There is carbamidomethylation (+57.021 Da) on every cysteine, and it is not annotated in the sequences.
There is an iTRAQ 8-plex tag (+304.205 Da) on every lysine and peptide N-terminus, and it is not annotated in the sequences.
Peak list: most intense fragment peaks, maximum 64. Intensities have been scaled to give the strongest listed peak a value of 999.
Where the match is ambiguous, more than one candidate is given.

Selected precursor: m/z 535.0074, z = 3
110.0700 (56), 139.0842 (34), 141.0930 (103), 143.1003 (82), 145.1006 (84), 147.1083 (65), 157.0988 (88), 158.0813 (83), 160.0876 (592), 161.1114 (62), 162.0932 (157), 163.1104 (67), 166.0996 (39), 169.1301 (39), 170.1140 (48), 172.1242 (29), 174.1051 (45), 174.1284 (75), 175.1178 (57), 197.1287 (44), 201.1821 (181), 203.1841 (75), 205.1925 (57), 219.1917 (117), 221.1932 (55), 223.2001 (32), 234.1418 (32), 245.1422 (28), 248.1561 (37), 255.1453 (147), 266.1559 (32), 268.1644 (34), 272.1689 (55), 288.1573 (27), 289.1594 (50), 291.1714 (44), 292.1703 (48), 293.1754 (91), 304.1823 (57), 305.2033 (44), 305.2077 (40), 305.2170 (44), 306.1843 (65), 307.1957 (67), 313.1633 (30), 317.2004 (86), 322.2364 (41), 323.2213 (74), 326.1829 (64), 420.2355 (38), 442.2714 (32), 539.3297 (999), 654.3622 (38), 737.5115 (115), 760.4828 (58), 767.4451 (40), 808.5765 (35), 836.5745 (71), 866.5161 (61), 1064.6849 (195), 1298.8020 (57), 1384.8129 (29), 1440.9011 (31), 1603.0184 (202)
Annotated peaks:
- y1, 175.1178
- y2, 272.1689
- y4, 442.2714
- y5, 539.3297
- y6, 654.3622
- y7, 767.4451
- y8, 866.5161
- b1, 737.5115
- b2, 836.5745
- b4, 1064.6849
- y2-NH3, 255.1453
- y3-NH3, 326.1829
- a2, 808.5765
- prec, 1603.0184
- internal-PVA, 268.1644
Match: KVIDPVAPR, near certain
PTMs: only the fixed ones
Precursor error: -4.7 ppm
Share of listed intensity explained: 38%
Bond coverage: 7 of 8
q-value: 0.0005
Protein: Bifunctional glutamate/proline--tRNA ligase (Eprs1, Q8CGC7)
Precursor neutral mass: 1602.000 Da
Order taken from the database: V6-A7

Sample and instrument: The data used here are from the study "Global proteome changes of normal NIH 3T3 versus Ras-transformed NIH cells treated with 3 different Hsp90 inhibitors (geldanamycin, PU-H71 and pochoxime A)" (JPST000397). The material is from Mus musculus. Sample details: material: cultured fibroblast cells; time: 24 h treatment; medium: DMEM with 10% fetal bovine serum; mixed in run: normal NIH-3T3 and Ras-transformed NIH-3T3 cells treated with vehicle (DMSO), geldanamycin, PU-H71 or pochoxime A. Cleavage enzyme: trypsin. Source instrument: TripleTOF 5600.